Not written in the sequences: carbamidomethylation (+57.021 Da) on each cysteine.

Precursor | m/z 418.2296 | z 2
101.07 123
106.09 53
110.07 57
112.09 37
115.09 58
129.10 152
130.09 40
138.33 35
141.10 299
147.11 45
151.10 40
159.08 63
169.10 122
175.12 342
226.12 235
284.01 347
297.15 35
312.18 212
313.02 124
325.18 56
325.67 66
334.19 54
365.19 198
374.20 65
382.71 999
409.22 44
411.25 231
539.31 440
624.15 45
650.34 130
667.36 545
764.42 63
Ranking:
#1 APQQVHR, 99%
Modifications: none | Calculated mass: 834.4460 Da | Share of listed intensity explained: 80% | Bonds covered: 6 of 6 | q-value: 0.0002 | Species: Mus musculus | Neutral mass: 834.445 Da | Order not fixed by the main ion series: none
Peak labels: 101.07 [immonium Q], 110.07 [immonium H], 112.09 [immonium R-NH3], 141.10 [a2], 169.10 [b2], 175.12 [y1], 226.12 [int(PQ)], 297.15 [b3], 312.18 [y2], 325.67 [y5-NH3^2], 334.19 [y5^2], 365.19 [int(QVH)], 374.20 [y6-NH3^2], 382.71 [y6^2], 409.22 [precursor-H2O^2], 411.25 [y3], 539.31 [y4], 650.34 [y5-NH3], 667.36 [y5], 764.42 [y6]

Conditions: The specimen is from Mus musculus. Conditions of this sample: strain: immortalized brown preadipocytes; material: conditioned medium of differentiated brown adipocytes; medium: serum-free medium, 24 h; extract: 3-kDa concentrated secreted proteins, in-gel tryptic digest. Proteolysis was carried out with trypsin. For these measurements the instrument was Q Exactive.